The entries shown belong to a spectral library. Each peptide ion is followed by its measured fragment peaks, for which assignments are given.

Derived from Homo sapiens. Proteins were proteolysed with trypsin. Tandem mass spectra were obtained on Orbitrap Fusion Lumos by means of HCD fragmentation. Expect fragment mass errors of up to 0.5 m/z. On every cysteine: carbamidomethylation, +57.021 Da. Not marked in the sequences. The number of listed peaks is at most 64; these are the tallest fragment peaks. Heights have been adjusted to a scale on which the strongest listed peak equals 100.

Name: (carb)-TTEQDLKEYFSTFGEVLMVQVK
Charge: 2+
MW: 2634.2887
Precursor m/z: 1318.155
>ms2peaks
* pk 163.12 36.5
* pk 290.18 12.7
* pk 356.29 15.7 [y3-H2O]
* pk 357.24 20.0 [b3-H2O or y3-NH3]
* pk 359.20 12.9
* pk 374.31 32.1 [y3]
* pk 375.24 12.7 [b3]
* pk 473.39 32.3 [y4]
* pk 474.27 14.6
* pk 503.27 17.8 [b4]
* pk 575.34 12.3
* pk 591.36 19.5
* pk 600.38 10.9 [b5-H2O]
* pk 601.31 13.1 [b5-NH3]
* pk 604.42 26.9 [y5]
* pk 618.36 31.2 [b5]
* pk 717.51 33.5 [y6]
* pk 731.37 21.6 [b6]
* pk 808.42 16.0
* pk 816.53 16.5 [y7]
* pk 818.48 25.3
* pk 819.46 11.1
* pk 910.46 12.0 [b15²⁺]
* pk 952.99 16.5 [y16²⁺]
* pk 953.55 16.8
* pk 959.99 15.6 [b16²⁺]
* pk 960.46 16.2
* pk 988.53 33.2 [b8]
* pk 989.55 11.9 [b8 M+1]
* pk 1002.63 27.0 [y9]
* pk 1009.54 29.6 [y17²⁺]
* pk 1010.07 17.9
* pk 1016.48 17.0
* pk 1032.54 10.8
* pk 1089.56 10.9
* pk 1108.45 10.9
* pk 1131.10 14.0 [y19²⁺]
* pk 1131.61 13.6
* pk 1134.57 10.9 [b9-NH3]
* pk 1148.57 11.2
* pk 1149.65 21.5 [y10]
* pk 1150.61 12.6 [y10 M+1]
* pk 1151.53 31.4 [b9]
* pk 1152.52 11.2 [b9 M+1]
* pk 1183.07 13.1
* pk 1183.64 19.4
* pk 1246.13 17.7 [y21²⁺]
* pk 1246.60 18.0
* pk 1250.72 16.4 [y11]
* pk 1288.09 11.1
* pk 1296.67 99.9
* pk 1297.15 88.1
* pk 1298.61 14.0 [b10]
* pk 1300.67 17.6
* pk 1309.13 17.2 [precursor-H2O²⁺]
* pk 1309.65 100.0
* pk 1310.12 93.4 [precursor-NH3²⁺]
* pk 1337.69 33.4 [y12]
* pk 1338.69 11.9 [y12 M+1]
* pk 1413.74 18.6
* pk 1414.72 16.9
* pk 1484.77 16.2 [y13]
* pk 1487.76 13.1
* pk 1488.73 13.0
Conf.: 0.85